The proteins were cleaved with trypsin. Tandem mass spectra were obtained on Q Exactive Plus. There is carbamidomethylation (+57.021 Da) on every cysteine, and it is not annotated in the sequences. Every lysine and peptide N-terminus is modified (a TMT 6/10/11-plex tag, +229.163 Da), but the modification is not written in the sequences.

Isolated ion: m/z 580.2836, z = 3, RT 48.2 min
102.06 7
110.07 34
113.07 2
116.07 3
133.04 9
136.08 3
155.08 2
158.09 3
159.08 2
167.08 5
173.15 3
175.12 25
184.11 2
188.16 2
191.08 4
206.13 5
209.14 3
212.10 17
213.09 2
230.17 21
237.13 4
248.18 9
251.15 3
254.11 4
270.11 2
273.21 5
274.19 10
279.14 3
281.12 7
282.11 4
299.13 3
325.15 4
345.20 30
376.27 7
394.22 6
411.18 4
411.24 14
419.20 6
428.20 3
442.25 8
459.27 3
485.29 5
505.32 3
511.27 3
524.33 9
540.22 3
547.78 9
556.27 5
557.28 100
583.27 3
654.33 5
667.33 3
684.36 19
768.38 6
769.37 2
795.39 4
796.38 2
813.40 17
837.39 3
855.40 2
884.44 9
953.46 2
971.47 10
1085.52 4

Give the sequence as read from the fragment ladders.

At charge 3+, a precursor m/z of 580.2836 gives a neutral mass of 1737.829 Da.

Stepping through the y ions from the C-terminus, beginning from water plus a proton (19.018):
y1 175.12: +156.10 = R
y2 274.19: +99.07 = V
y3 411.24: +137.05 = H
y4 524.33: +113.09 = L/I
y5 684.36: +160.03 = C(+57.02)
y6 813.40: +129.04 = E
y7 884.44: +71.04 = A
y8 971.47: +87.03 = S
Step from the final y ion to the whole peptide (MH+): 767.37 = a stretch of undetermined residues

b-ion ladder, read starting at the N-terminus, from a single proton (1.007):
b1 345.20: +344.19 = D with the terminal +229.16
b2 442.25: +97.05 = P
b3 557.28: +115.03 = D
b4 654.33: +97.05 = P
b5 768.38: +114.05 = N
b6 855.40: +87.02 = S

This spectrum was matched to DPDPNSAECLHVR, which has a computed mass of 1737.831 Da. The steps do not tell L from I, so the letters chosen there are not shown by the ladders.

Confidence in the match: very high, 99%
Fragment ions: imm. E (102.06), imm. H (110.07), imm. C(cam) (133.04), y(1)-NH3 (158.09), SA internal (159.08), y(1) (175.12), PN-CO internal (184.11), y(3) 2+ (206.13), HV-CO internal (209.14), PN internal (212.10), PD internal (213.09), cleaved tag (230.17), HV internal (237.13), LH internal (251.15), y(2) (274.19), PNS-H2O internal (281.12), PNS internal (299.13), b(1) (345.20), y(3)-NH3 (394.22), CLH internal (411.18), y(3) (411.24), b(2) (442.25), y(4) (524.33), ECLH internal (540.22), b(3) (557.28), y(10)-NH3 2+ (583.27), b(4) (654.33), y(5)-NH3 (667.33), y(5) (684.36), b(5) (768.38), y(6)-H2O (795.39), y(6)-NH3 (796.38), y(6) (813.40), b(6)-H2O (837.39), b(6) (855.40), y(7) (884.44), y(8)-H2O (953.46), y(8) (971.47)